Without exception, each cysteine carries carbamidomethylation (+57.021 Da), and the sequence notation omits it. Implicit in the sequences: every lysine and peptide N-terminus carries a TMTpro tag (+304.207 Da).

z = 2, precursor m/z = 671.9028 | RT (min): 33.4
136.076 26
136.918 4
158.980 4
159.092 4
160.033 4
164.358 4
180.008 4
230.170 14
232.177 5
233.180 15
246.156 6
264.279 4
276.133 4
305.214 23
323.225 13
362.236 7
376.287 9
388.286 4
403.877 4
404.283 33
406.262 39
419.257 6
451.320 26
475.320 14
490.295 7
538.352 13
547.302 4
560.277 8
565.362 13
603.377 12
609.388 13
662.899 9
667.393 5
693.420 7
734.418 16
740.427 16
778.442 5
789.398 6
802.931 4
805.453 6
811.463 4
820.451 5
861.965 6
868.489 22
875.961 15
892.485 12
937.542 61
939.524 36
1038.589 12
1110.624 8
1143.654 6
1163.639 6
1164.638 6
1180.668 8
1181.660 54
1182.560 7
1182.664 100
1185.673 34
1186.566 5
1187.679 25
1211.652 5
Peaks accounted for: intact tag 305.214 | a1 376.287 | b1 404.283 | y1 451.320 | b2 475.320 | y2 538.352 | b4 603.377 | y3 609.388 | p-H2O++ 662.899 | b5 734.418 | y4 740.427 | b6 805.453 | y5 811.463 | y6 868.489 | b7 892.485 | y7 939.524
Top hit: VAGAMASK, 99%
Modified residues: only the fixed ones | Chemical formula: C46[13C]14H105N11[15N]4O16S | Explained intensity: 31% | Bonds covered: 7 of 7 | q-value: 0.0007 | Protein match: Succinate-semialdehyde dehydrogenase, mitochondrial (Aldh5a1, Q8BWF0) | Observed mass: 1341.791 Da | Peptide ends: one end was not made by the enzyme | Residues whose order the peaks leave open: none

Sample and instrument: Sample species: Mus musculus. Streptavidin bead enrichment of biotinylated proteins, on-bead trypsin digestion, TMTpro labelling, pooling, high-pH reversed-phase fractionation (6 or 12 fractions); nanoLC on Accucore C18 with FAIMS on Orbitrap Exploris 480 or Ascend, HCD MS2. Sample details: extract: streptavidin-enriched biotinylated proteins; fraction: fraction 9. Digestion was done with trypsin. Note that fragmentation was by HCD.